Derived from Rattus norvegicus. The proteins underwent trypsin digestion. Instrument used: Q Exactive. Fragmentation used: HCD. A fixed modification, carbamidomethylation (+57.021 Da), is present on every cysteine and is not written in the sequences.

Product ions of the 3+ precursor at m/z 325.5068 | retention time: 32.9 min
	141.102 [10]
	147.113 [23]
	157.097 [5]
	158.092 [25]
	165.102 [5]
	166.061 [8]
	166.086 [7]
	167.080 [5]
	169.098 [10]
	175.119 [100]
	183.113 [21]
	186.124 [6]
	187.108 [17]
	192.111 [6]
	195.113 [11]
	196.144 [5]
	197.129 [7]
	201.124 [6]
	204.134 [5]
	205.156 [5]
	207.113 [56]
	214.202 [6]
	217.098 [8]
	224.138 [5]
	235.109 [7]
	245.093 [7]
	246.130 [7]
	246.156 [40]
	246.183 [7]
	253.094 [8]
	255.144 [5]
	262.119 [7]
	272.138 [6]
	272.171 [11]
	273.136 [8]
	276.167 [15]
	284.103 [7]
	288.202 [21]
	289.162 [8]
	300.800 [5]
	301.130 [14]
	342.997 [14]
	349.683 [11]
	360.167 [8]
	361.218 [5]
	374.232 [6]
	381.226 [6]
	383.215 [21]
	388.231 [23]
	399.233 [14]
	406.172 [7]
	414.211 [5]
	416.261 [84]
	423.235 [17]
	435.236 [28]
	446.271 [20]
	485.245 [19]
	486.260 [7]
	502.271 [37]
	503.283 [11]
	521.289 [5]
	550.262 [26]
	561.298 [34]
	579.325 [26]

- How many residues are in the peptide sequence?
  8 amino acid residues.

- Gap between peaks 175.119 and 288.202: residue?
  That is a gap of 113.083, so it matches leucine or isoleucine (L/I) (residue mass 113.084).

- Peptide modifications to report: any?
  Negative.

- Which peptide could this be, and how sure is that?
  IYHDSALR
Probability: 98%
Also possible: -

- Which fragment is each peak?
  y1 (175.119), y2 (288.202), y4 (446.271), y5 (561.298), y6(2+) (349.683), b3 (414.211), y1-NH3 (158.092)

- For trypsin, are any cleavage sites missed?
  None present.

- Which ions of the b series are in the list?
  b3.